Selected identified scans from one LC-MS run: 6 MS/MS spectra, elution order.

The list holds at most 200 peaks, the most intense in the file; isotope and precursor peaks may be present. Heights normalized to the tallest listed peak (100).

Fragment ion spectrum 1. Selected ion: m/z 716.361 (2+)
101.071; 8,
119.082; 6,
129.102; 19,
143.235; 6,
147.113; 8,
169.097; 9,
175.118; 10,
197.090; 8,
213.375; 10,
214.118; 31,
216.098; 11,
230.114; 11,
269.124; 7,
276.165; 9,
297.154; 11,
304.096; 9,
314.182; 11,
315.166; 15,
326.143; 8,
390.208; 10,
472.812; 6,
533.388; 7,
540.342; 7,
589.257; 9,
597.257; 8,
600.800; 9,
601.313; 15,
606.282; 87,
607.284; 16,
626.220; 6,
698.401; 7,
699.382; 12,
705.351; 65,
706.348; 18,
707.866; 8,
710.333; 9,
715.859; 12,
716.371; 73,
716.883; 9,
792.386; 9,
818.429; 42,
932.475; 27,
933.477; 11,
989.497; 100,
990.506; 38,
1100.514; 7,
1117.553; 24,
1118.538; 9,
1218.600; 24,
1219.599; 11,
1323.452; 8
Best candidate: VNTQGNLVSENTR (confidence 0.99)
Bonds covered: 10 of 12 | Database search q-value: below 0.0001
Marked peaks: imm(Q) at 101.071, y1+ at 175.118, b2-NH3+ at 197.090, b2+ at 214.118, internal-NT at 216.098, internal-TQ at 230.114, y2+ at 276.165, b3-H2O+ at 297.154, b3+ at 315.166, y3+ at 390.208, y5-NH3+ at 589.257, b6-NH3+ at 597.257, y11-H2O++ at 600.800, y5+ at 606.282, y5+ M+1 at 607.284, y6+ at 705.351, y6+ M+1 at 706.348, y7+ at 818.429, y8+ at 932.475, y8+ M+1 at 933.477, y9+ at 989.497, y9+ M+1 at 990.506, y10+ at 1117.553, y11+ at 1218.600, y11+ M+1 at 1219.599

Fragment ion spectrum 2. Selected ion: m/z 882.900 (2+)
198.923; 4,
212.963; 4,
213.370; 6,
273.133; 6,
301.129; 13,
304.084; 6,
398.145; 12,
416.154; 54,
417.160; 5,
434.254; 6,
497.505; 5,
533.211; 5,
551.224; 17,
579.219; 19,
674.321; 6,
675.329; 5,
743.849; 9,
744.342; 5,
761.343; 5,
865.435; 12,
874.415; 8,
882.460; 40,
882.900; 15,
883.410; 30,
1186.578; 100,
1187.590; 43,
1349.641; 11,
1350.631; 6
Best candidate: YDHYPSQLSGGEQQR (confidence 0.90)
Bonds covered: 5 of 14 | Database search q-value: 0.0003
Marked peaks: internal-HY-CO at 273.133, internal-HY at 301.129, b3-H2O+ at 398.145, b3+ at 416.154, b3+ M+1 at 417.160, a4+ at 551.224, b4+ at 579.219, y6+ at 674.321, y6+ M+1 at 675.329, y13++ at 743.849, y7+ at 761.343, p++ at 882.900, y11+ at 1186.578, y11+ M+1 at 1187.590, y12+ at 1349.641

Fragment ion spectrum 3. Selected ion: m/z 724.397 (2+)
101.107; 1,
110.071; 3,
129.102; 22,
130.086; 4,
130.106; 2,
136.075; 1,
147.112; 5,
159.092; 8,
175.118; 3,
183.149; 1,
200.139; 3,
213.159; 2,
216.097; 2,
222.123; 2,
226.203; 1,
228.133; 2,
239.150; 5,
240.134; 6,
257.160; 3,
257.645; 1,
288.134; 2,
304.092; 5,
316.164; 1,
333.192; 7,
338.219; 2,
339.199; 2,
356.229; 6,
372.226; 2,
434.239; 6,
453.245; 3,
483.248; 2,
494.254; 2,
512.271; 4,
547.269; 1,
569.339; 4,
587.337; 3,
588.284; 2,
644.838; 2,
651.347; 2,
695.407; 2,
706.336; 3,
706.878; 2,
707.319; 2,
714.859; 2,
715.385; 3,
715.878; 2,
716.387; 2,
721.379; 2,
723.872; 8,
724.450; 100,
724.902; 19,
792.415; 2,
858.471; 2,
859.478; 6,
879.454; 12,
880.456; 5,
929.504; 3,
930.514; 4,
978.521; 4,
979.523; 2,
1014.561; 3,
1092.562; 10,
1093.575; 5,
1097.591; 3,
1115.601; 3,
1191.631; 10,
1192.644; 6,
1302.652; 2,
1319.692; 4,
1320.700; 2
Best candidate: KQVNVSASTVTWK (confidence 0.99)
Bonds covered: 10 of 12 | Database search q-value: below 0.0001
Marked peaks: a1+ at 101.107, y1-H2O+ at 129.102, y1-NH3+ at 130.086, y1-H2O+ M+1 at 130.106, y1+ at 147.112, imm(W) at 159.092, internal-QV-CO at 200.139, internal-QV at 228.133, b2-H2O+ at 239.150, b2-NH3+ at 240.134, b2+ at 257.160, internal-TW at 288.134, y2-NH3+ at 316.164, y2+ at 333.192, b3-H2O+ at 338.219, b3-NH3+ at 339.199, b3+ at 356.229, y3+ at 434.239, b4-NH3+ at 453.245, b5+ at 569.339, b12++ at 651.347, p-H2O++ at 715.385, p-NH3++ at 715.878, y6+ at 721.379, y7+ at 792.415, y8+ at 879.454, y8+ M+1 at 880.456, y9+ at 978.521, y9+ M+1 at 979.523, b10+ at 1014.561, y10+ at 1092.562, b11-H2O+ at 1097.591, b11+ at 1115.601, y11+ at 1191.631, y11+ M+1 at 1192.644, y12-NH3+ at 1302.652, y12+ at 1319.692, y12+ M+1 at 1320.700

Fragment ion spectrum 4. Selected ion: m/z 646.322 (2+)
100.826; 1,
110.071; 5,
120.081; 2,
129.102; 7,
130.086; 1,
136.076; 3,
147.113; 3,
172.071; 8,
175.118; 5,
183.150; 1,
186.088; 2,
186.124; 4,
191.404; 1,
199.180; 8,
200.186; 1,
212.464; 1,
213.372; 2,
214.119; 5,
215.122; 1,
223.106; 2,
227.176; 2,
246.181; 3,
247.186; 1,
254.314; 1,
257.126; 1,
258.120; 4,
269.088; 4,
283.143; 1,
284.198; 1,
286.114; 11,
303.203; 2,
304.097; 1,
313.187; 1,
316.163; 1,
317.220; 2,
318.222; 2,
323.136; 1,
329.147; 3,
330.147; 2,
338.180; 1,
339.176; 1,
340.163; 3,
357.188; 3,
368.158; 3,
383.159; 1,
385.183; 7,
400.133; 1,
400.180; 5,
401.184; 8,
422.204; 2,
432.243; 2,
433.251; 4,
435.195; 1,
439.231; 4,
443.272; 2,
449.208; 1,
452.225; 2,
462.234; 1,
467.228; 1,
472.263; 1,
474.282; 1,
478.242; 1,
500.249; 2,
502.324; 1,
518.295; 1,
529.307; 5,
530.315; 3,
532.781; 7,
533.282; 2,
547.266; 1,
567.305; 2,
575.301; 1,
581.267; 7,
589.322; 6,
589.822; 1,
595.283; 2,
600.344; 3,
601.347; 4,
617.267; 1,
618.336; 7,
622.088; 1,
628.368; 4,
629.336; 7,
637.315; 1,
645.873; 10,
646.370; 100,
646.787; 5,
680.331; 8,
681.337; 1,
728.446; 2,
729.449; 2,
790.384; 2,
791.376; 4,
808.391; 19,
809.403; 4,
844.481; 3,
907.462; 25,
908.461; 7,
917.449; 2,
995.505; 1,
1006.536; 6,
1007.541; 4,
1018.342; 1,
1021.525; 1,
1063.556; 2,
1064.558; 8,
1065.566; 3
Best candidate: NGNVVQVENYR (confidence 0.99)
Bonds covered: 9 of 10 | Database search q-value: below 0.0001
Marked peaks: imm(Y) at 136.076, b2+ at 172.071, y1+ at 175.118, internal-NV-CO at 186.124, internal-NV at 214.119, internal-NV M+1 at 215.122, a3+ at 258.120, b3-NH3+ at 269.088, b3+ at 286.114, internal-NVV at 313.187, y2+ at 338.180, a4+ at 357.188, b4-NH3+ at 368.158, b4+ at 385.183, y3-NH3+ at 435.195, y3+ at 452.225, b5-NH3+ at 467.228, y4+ at 581.267, b6-NH3+ at 595.283, p-H2O++ at 637.315, y5+ at 680.331, y5+ M+1 at 681.337, y6-H2O+ at 790.384, y6-NH3+ at 791.376, y6+ at 808.391, y7+ at 907.462, y7+ M+1 at 908.461, y8+ at 1006.536, y8+ M+1 at 1007.541

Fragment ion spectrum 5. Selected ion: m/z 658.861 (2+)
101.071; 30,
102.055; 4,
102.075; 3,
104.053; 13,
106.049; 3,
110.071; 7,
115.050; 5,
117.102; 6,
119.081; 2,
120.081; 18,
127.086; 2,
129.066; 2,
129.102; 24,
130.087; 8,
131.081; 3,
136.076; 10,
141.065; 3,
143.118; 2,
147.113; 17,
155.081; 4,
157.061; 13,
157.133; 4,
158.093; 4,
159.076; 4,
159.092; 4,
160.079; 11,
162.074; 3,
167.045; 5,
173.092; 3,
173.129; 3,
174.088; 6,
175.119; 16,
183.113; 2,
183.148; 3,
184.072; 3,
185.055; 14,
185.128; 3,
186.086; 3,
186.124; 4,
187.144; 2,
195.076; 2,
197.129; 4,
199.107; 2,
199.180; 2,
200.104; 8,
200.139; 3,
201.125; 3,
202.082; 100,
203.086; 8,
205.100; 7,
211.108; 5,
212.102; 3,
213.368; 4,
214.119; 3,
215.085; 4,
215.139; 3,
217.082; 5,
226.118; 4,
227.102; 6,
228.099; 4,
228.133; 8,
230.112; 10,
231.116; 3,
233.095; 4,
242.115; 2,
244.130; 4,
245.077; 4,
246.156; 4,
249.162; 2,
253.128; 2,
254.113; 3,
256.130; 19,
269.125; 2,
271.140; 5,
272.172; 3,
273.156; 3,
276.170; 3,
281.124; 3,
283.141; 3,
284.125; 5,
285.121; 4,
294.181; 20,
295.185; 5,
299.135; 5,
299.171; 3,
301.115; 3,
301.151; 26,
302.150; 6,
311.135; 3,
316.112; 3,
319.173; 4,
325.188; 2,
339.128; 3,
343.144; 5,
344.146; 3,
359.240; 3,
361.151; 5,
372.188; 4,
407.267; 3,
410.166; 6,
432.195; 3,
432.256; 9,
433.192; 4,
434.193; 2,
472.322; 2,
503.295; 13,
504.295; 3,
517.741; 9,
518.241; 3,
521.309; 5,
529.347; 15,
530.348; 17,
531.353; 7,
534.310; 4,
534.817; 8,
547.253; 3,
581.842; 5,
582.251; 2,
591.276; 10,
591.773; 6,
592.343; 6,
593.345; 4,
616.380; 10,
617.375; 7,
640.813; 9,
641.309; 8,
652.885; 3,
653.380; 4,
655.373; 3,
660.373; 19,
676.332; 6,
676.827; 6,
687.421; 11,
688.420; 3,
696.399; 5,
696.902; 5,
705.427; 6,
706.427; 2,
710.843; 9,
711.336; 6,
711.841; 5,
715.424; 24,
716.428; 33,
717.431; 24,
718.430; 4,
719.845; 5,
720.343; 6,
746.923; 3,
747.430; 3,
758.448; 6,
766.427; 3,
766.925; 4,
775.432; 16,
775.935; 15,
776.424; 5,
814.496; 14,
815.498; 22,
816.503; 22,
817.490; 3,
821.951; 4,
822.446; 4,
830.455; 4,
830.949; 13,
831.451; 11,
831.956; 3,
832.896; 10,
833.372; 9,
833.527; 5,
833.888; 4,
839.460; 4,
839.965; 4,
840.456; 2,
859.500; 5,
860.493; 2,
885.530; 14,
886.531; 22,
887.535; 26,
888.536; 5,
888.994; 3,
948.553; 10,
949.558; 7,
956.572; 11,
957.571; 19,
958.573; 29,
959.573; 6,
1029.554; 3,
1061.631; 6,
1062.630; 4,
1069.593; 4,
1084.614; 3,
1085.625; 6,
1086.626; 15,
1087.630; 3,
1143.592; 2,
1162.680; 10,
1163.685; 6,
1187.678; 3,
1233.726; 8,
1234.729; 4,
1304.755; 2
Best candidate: MTQAAVWGLLAR (confidence 0.90)
Bonds covered: 10 of 11 | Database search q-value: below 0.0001
Marked peaks: imm(Q) at 101.071, imm(Q) M+1 at 102.075, imm(M) at 104.053, y1-NH3+ at 158.093, imm(W) at 159.092, y1+ at 175.119, a2+ at 205.100, b2-H2O+ at 215.085, b2+ at 233.095, y2+ at 246.156, b3-H2O+ at 343.144, b3-H2O+ M+1 at 344.146, y3+ at 359.240, b3+ at 361.151, b4+ at 432.195, y4+ at 472.322, y5+ at 529.347, y6+ at 715.424, y7+ at 814.496, y8+ at 885.530, y9+ at 956.572, y10+ at 1084.614

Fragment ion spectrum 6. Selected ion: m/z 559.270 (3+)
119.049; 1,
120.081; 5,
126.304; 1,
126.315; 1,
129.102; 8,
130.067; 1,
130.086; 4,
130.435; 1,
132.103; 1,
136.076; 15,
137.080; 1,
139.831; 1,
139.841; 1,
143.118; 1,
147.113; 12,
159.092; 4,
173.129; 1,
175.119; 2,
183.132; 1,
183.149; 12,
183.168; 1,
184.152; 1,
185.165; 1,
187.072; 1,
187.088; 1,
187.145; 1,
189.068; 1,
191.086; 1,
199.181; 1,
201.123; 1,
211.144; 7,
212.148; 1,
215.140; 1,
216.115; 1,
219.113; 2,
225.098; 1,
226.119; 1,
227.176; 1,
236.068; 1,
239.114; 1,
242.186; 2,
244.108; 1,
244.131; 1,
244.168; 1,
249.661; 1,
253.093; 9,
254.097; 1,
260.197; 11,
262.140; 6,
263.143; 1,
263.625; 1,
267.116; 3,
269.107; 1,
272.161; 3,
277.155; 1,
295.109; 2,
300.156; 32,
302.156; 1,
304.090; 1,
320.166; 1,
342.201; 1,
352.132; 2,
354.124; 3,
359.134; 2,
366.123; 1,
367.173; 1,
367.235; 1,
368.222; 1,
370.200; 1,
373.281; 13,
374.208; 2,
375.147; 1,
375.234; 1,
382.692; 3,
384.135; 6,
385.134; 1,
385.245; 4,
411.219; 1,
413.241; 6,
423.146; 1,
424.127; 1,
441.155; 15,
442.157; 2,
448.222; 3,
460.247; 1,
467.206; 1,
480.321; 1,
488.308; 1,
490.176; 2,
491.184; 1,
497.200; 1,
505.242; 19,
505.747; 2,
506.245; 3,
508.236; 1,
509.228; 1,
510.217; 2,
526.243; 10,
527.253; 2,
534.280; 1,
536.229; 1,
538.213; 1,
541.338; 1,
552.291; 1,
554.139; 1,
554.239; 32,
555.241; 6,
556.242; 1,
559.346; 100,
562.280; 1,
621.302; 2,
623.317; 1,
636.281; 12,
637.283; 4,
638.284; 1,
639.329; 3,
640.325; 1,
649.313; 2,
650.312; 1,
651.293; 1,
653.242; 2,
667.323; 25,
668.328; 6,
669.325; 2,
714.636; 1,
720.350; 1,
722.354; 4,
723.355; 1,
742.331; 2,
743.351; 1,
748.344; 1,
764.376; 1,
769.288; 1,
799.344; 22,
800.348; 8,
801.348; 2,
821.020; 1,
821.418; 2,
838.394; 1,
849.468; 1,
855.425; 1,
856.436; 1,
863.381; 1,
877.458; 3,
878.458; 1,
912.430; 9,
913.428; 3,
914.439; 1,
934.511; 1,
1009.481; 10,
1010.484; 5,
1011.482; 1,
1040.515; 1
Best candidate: DHMGIIPLYMGWDK (confidence 0.99)
Bonds covered: 12 of 13 | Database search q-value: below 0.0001
Marked peaks: y1-H2O+ at 129.102, y1-NH3+ at 130.086, imm(Y) at 136.076, imm(Y) M+1 at 137.080, y1+ at 147.113, imm(W) at 159.092, internal-IP-CO at 183.149, internal-IP-CO M+1 at 184.152, internal-MG at 189.068, internal-II-CO at 199.181, internal-IP at 211.144, internal-IP M+1 at 212.148, internal-GW-CO at 216.115, a2+ at 225.098, internal-II at 227.176, internal-GW at 244.108, y2-H2O+ at 244.131, b2+ at 253.093, b2+ M+1 at 254.097, y2+ at 262.140, y2+ M+1 at 263.143, internal-YM-CO at 267.116, internal-HM at 269.107, internal-LY at 277.155, internal-YM at 295.109, internal-MGI at 302.156, internal-YMG at 352.132, internal-GWD at 359.134, b3-H2O+ at 366.123, internal-PLY at 374.208, internal-MGW at 375.147, b7++ at 382.692, b3+ at 384.135, b4-H2O+ at 423.146, b4+ at 441.155, b4+ M+1 at 442.157, y3+ at 448.222, internal-MGWD at 490.176, internal-MGWD M+1 at 491.184, y4+ at 505.242, y4+ M+1 at 506.245, a5+ at 526.243, b5-H2O+ at 536.229, internal-YMGW at 538.213, b5+ at 554.239, b5+ M+1 at 555.241, b5+ M+2 at 556.242, y5+ at 636.281, y5+ M+1 at 637.283, y5+ M+2 at 638.284, a6+ at 639.329, b6-H2O+ at 649.313, b6-H2O+ M+1 at 650.312, b6+ at 667.323, b6+ M+1 at 668.328, b6+ M+2 at 669.325, internal-PLYMGW at 748.344, b7+ at 764.376, y6+ at 799.344, y6+ M+1 at 800.348, y6+ M+2 at 801.348, a8+ at 849.468, b8+ at 877.458, b8+ M+1 at 878.458, y7+ at 912.430, y7+ M+1 at 913.428, y7+ M+2 at 914.439, y8+ at 1009.481, y8+ M+1 at 1010.484, y8+ M+2 at 1011.482, b9+ at 1040.515
Likely co-fragmented peptide: THQPFMLVTDMSLR, 3+, precursor 559.28. Ions: y1+ at 175.119, b2+ at 239.114, b3+ at 367.173, y3+ at 375.234, y5+ at 621.302, y6+ at 722.354, b6+ at 742.331, y7+ at 821.418

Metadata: Derived from Maribacter sp. MAR_2009_72. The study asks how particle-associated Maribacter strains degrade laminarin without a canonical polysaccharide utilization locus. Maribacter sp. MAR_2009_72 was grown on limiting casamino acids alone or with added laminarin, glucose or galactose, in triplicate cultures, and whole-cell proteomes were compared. Sample details: strain: MAR_2009_72 (DSM 29384); material: cells; medium: HaHa_100V with 0.3 g/L casamino acids; treatment: galactose; dose: 2 g/L; time: harvest at OD600 0.25. The sample was digested using trypsin. Fragmentation was carried out by HCD, with Q Exactive HF as the instrument.